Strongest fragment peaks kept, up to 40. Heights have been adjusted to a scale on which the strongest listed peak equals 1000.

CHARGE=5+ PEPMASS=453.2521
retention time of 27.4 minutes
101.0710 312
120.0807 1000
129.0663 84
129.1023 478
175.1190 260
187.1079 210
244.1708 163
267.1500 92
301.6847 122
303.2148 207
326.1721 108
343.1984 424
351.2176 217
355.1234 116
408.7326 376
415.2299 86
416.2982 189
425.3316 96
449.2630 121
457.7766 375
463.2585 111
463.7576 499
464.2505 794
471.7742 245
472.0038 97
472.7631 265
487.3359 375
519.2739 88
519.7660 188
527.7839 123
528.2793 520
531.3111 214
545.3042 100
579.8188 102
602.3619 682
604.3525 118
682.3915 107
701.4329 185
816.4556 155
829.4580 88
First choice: KVDPNKIFFTQQDVDALKR
Posterior probability: 99%
Theoretical neutral mass: 2261.2168 Da
Bonds covered: 12 of 18
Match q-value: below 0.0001
Taxon: Akkermansia muciniphila
Order not fixed by the main ion series: K1-D3, P4-K6, I7-F8, T10-Q11
Marked peaks:
101.0710,imm(Q)
120.0807,imm(F)
175.1190,y1
244.1708,y4^2
301.6847,y5^2
303.2148,y2
326.1721,b3-17
343.1984,b3
351.2176,y6^2
408.7326,y7^2
416.2982,y3
463.2585,b8-17^2
463.7576,y8-18^2
464.2505,y8-17^2
471.7742,b8^2
472.7631,y8^2
487.3359,y4
527.7839,y9-18^2
528.2793,y9-17^2
545.3042,b9^2
602.3619,y5
682.3915,b6
701.4329,y6
816.4556,y7

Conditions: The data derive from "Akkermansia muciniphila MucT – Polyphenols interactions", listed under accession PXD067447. Sample from Akkermansia muciniphila ATCC BAA-835. Conditions of this sample: strain: MucT (ATCC BAA-835); material: cells; medium: basal medium; treatment: vehicle control; time: 21 h. The digest was prepared with trypsin. Instrument: Orbitrap Exploris 480; fragmentation: HCD.